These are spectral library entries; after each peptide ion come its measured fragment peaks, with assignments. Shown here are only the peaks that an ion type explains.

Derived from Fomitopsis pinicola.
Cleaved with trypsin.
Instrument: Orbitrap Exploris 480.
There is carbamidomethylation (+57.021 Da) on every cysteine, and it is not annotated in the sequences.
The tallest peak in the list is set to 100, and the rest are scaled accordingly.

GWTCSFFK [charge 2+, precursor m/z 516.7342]
120.081 ... 100 imm. F
129.102 ... 100 y1-18
130.086 ... 32 y1-17
147.113 ... 39 y1
159.090 ... 30 imm. W
216.113 ... 89 a2
244.108 ... 45 b2
294.182 ... 46 y2
528.281 ... 26 y4
789.359 ... 83 y6
Reliability: very high

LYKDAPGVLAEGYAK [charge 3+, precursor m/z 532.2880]
129.102 ... 75 y1-18
130.087 ... 29 y1-17
136.076 ... 68 imm. Y
147.113 ... 26 y1
201.124 ... 100 y2-17
218.151 ... 16 y2
249.162 ... 18 a2
438.237 ... 39 y4
502.271 ... 17 b4-18
567.279 ... 31 y5
638.314 ... 88 y6
745.386 ... 29 b7
751.400 ... 49 y7
844.465 ... 28 b8
Reliability: very high